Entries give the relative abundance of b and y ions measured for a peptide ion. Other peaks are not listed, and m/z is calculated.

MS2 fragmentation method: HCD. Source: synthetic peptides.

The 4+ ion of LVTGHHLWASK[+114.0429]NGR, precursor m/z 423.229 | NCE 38
175.119		36 y_1
213.160		21 b_2
232.140		36 y_2
294.664		2 y_4++
338.180		6 y_5++
346.183		100 y_3
526.275		2 y_13+++
588.321		22 y_4
591.810		5 y_9++
645.347		14 b_6
660.339		6 y_10++
675.353		62 y_5
746.390		58 y_6
758.394		6 b_13++
932.470		36 y_7
1045.554		18 y_8
1182.613		6 y_9

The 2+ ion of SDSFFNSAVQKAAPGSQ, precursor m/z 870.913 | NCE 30
147.076		17 y_1
203.066		4 b_2
234.108		17 y_2
290.098		8 b_3
291.130		4 y_3
388.183		100 y_4
437.167		4 b_4
459.220		11 y_5
584.235		2 b_5
658.352		7 y_7
785.310		2 b_7
786.410		7 y_8
856.347		2 b_8
885.479		5 y_9
955.416		3 b_9
1043.548		4 y_11
1083.474		2 b_10
1157.591		6 y_12
1282.606		7 b_12
1304.659		2 y_13
1353.643		15 b_13

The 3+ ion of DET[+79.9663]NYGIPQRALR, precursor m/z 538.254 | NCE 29
175.119		7 y_1
245.077		20 b_2
370.730		74 y_6++
426.091		4 b_3
427.272		11 y_7++
455.783		100 y_8++
537.314		62 y_9++
594.336		57 y_10++
684.843		5 y_11++
703.197		1 b_5
740.453		3 y_6

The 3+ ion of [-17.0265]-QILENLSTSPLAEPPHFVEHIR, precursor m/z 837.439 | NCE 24
175.119		4 y_1
288.203		1 y_2
338.207		28 b_3
425.262		2 y_3
467.250		14 b_4
469.254		3 y_7++
517.780		1 y_8++
554.305		3 y_4
566.307		54 y_9++
581.293		24 b_5
630.828		7 y_10++
653.373		2 y_5
666.346		7 y_11++
694.377		62 b_6
722.888		3 y_12++
771.415		68 y_13++
781.409		9 b_7
800.441		3 y_6
814.931		36 y_14++
865.455		43 y_15++
908.971		100 y_16++
965.513		28 y_17++
1022.534		28 y_18++
1034.553		2 y_8
1087.055		6 y_19++
1131.606		24 y_9
1260.648		4 y_10
1331.686		2 y_11
1541.822		1 y_13

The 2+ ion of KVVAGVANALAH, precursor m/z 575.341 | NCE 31
156.077		100 y_1
227.114		41 y_2
228.171		24 b_2
327.239		21 b_3
340.198		10 y_3
398.276		16 b_4
405.745		4 b_9++
411.235		7 y_4
455.298		5 b_5
461.759		2 y_10++
525.278		10 y_5
554.366		11 b_6
596.315		25 y_6
625.403		4 b_7
695.383		8 y_7
739.446		4 b_8
752.405		45 y_8
810.483		11 b_9
823.442		52 y_9
922.510		73 y_10
994.604		23 b_11
1021.579		16 y_11

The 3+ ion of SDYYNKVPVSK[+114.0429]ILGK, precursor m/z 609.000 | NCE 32
147.113		4 y_1
203.066		19 b_2
204.134		21 y_2
317.218		13 y_3
366.130		16 b_3
380.240		3 y_6++
430.302		10 y_4
478.300		30 y_8++
484.230		3 b_8++
527.835		2 y_9++
529.193		4 b_4
591.882		3 y_10++
643.236		7 b_5
648.904		5 y_11++
672.440		7 y_5
730.435		7 y_12++
759.472		52 y_6
771.331		7 b_6
811.967		6 y_13++
858.541		14 y_7
869.480		2 y_14++
870.399		32 b_7
955.594		100 y_8
967.452		1 b_8
1054.662		12 y_9
1066.520		1 b_9
1182.757		2 y_10

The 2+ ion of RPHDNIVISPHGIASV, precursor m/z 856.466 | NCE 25
254.161		20 b_2
506.247		10 b_4
633.839		30 b_11++
662.349		70 b_12++
680.373		30 y_7
718.891		90 b_13++
754.410		100 b_14++
767.405		20 y_8
797.926		40 b_15++
832.442		10 b_7
945.526		30 b_8
1032.558		30 b_9

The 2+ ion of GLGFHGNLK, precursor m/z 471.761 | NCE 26
147.113		21 y_1
171.113		25 b_2
228.134		21 b_3
260.197		6 y_2
284.664		18 y_5++
358.198		16 y_6++
374.240		5 y_3
375.203		3 b_4
386.709		87 y_7++
431.261		34 y_4
443.251		22 y_8++
512.262		12 b_5
568.320		62 y_5
683.326		9 b_7
715.389		14 y_6
772.410		100 y_7
796.410		24 b_8